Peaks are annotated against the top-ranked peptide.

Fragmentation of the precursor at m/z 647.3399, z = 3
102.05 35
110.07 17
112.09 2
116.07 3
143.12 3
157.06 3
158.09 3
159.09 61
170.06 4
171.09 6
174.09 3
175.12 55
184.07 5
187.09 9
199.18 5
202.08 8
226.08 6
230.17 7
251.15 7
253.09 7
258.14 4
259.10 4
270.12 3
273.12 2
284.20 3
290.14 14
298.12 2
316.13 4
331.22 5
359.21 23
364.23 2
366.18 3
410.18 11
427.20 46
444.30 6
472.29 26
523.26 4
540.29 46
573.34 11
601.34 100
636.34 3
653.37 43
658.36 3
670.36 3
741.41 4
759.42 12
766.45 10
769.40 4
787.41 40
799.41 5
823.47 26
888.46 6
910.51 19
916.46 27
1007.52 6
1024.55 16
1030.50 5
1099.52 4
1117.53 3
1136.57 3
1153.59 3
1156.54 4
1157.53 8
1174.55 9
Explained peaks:
175.12: y1
290.14: y2
427.20: y3
540.29: y4
653.37: y5
766.45: y6
823.47: y7
910.51: y8
1024.55: y9
1153.59: y10
359.21: b1
472.29: b2
601.34: b3
787.41: b4
916.46: b5
1030.50: b6
1117.53: b7
1174.55: b8
158.09: y1-NH3
273.12: y2-NH3
410.18: y3-NH3
523.26: y4-NH3
636.34: y5-NH3
1007.52: y9-NH3
1136.57: y10-NH3
769.40: b4-H2O
1099.52: b7-H2O
1156.54: b8-H2O
1157.53: b8-NH3
331.22: a1
444.30: a2
573.34: a3
759.42: a4
888.46: a5
174.09: int. NS-CO
184.07: int. NS-H2O
202.08: int. NS
251.15: int. LH
253.09: int. HD
258.14: int. SGL
259.10: int. NSG
284.20: int. GLL
298.12: int. EW-H2O
316.13: int. EW
364.23: int. LLH
366.18: int. LHD
102.05: immonium E
110.07: immonium H
112.09: immonium R-NH3
159.09: immonium W
230.17: intact tag
Possible identities:
#1 (tmt)-EIEWENSGLLLHDR | near certain, 99%
Modified residues: a TMT 6/10/11-plex tag on the N-terminus; Calculated monoisotopic mass: 1939.0002 Da; Error: -1.2 ppm; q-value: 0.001; Source protein: Mitochondrial Rho GTPase (NEMVEDRAFT_v1g113475, A7SCK4); Taxon: Nematostella vectensis

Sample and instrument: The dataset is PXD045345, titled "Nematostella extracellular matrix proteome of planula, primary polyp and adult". Species sampled: Nematostella vectensis. The digest was prepared with trypsin. Source instrument: Q Exactive.